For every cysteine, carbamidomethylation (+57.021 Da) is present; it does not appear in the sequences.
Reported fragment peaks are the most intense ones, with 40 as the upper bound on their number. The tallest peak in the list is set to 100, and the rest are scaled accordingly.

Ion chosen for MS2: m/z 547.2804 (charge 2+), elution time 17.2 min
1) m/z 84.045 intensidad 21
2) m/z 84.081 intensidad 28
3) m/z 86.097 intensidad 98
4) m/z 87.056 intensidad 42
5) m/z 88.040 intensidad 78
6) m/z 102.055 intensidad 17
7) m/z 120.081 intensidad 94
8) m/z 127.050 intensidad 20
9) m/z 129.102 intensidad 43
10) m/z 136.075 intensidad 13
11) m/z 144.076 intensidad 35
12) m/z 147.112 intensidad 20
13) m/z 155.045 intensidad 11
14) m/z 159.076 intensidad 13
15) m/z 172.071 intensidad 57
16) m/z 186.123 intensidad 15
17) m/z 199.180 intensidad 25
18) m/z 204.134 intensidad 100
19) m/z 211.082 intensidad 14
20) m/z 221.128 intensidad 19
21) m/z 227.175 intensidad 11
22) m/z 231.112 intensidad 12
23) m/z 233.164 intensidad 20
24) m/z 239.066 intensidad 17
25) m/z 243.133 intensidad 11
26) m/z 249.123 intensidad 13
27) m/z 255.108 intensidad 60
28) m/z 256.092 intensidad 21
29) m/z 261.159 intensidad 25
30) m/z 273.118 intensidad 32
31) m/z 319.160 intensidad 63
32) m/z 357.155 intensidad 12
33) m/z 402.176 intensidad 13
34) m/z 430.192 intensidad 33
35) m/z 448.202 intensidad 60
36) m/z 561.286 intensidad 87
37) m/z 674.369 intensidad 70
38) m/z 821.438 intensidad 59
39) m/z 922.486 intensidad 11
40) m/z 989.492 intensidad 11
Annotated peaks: 147.112 y1 +K; 204.134 y2 +G; 319.160 y3 +D; 448.202 y4 +E; 561.286 y5 +I; 674.369 y6 +L; 821.438 y7 +F; 922.486 y8 +T; 172.071 b2 +NG; 273.118 b3 +T; 129.102 y1-H2O; 186.123 y2-H2O; 430.192 y4-H2O; 155.045 b2-NH3; 255.108 b3-H2O; 256.092 b3-NH3; 402.176 b4-H2O; 87.056 a1; 144.076 a2; 159.076 internal GT; 199.180 internal LI-CO; 221.128 internal TF-CO; 227.175 internal LI; 231.112 internal TF-H2O; 233.164 internal FL-CO; 243.133 internal IE; 249.123 internal TF; 261.159 internal FL; 84.045 immonium E-H2O; 84.081 immonium K-NH3; 86.097 immonium L/I; 88.040 immonium D; 102.055 immonium E; 120.081 immonium F
Candidate peptides:
#1 NGTFLIEDGK | 0.99
PTMs: none
Elemental formula: C48H76N12O17
Calculated mass: 1092.5451 Da
Source protein: TldD/PmbA family protein, putative (COPRO5265_0060, B5Y6N5)
Protein positions: 382-391
Measured neutral mass: 1092.546 Da

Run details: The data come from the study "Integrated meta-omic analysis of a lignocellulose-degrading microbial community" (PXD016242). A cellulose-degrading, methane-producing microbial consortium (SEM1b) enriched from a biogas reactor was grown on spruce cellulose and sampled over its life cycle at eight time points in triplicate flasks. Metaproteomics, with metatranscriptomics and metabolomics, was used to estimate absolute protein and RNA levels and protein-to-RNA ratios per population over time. Conditions of this sample: organism: SEM1b microbial consortium (Ruminiclostridium thermocellum, Coprothermobacter proteolyticus, Methanothermobacter thermautotrophicus and others); material: cells from culture; medium: spruce cellulose medium; time: 18 h. Digestion was done with trypsin. The measurements used Q Exactive as the mass spectrometer and HCD for fragmentation.